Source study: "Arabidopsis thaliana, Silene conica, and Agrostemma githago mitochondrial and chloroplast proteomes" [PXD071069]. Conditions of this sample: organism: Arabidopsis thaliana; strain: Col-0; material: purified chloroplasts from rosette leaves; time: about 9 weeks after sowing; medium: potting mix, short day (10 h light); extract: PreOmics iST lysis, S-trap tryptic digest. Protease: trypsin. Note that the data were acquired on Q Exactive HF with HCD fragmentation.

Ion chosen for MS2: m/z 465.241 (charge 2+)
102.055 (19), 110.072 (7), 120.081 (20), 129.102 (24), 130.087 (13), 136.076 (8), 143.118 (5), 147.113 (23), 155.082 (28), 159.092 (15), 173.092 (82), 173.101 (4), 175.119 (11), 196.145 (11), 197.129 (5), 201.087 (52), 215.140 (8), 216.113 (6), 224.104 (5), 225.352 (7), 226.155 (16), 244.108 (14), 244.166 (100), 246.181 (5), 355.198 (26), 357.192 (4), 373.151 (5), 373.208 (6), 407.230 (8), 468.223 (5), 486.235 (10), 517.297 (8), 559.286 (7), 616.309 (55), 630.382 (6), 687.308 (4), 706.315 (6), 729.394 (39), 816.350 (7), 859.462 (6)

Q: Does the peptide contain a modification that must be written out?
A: No modifications to list.

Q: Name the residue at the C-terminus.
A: K, that is, lysine.

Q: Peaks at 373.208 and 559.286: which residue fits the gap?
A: Peak-to-peak difference 186.078; matches tryptophan (W), residue mass 186.079.

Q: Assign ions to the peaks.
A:
ion	m/z
y1	147.113
y2	244.166
y3	373.208
y4	559.286
y5	616.309
y6	729.394
b2	201.087
y1-H2O	129.102
y1-NH3	130.087
y2-H2O	226.155
y3-H2O	355.198
a2	173.092
internal GW-CO	216.113
internal GW	244.108
internal IGW	357.192
internal GWE	373.151
internal EIGW	486.235
Imm-E	102.055
Imm-W	159.092

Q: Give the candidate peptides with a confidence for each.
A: AEIGWEPK, high, 99%

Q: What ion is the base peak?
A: What appears at m/z 244.166 is y2, namely the last 2 residues (PK), charge 1+.

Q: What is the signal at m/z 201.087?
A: For m/z 201.087, the assignment is b2: the first 2 residues (AE), charge 1+.

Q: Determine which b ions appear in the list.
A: b2.

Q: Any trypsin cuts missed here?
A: None present.